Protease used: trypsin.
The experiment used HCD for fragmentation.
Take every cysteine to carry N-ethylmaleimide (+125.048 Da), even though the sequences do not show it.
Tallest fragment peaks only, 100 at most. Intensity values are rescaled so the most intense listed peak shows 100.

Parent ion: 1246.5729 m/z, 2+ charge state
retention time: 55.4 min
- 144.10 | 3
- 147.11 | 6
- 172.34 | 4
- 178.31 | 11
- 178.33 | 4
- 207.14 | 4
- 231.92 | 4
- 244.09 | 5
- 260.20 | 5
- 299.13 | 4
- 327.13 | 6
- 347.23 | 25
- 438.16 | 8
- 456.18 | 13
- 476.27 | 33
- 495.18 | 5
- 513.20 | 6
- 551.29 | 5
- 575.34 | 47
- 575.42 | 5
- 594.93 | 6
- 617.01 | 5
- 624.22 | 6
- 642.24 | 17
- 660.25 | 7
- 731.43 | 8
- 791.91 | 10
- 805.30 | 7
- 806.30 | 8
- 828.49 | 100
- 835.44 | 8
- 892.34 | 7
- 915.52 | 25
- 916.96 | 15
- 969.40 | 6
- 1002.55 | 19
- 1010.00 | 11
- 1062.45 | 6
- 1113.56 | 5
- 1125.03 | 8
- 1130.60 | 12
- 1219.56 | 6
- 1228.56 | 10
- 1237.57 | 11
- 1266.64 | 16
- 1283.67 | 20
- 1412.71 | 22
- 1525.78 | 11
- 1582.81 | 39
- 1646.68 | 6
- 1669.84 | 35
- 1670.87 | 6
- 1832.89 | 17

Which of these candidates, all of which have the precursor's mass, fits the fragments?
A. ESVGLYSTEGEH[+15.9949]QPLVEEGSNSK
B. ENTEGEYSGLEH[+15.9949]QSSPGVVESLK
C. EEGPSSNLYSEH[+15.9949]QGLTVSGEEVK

Selected: B, ENTEGEYSGLEH[+15.9949]QSSPGVVESLK.

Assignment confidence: 0.90
Matched peaks:
147.11,y1
244.09,b2
260.20,y2
327.13,b3-H2O
347.23,y3
456.18,b4-H2O
476.27,y4
513.20,b5-H2O
575.34,y5
642.24,b6-H2O
660.25,b6
731.43,y7
791.91,y15^2
805.30,b7-H2O
806.30,b7-NH3
828.49,y8
835.44,y16^2
892.34,b8-H2O
915.52,y9
916.96,y17^2
1002.55,y10
1010.00,y19^2
1062.45,b10-H2O
1125.03,y21^2
1130.60,y11
1237.57,prec-H2O^2
1266.64,y12-NH3
1283.67,y12
1412.71,y13
1525.78,y14
1582.81,y15
1646.68,b15-H2O
1669.84,y16
1832.89,y17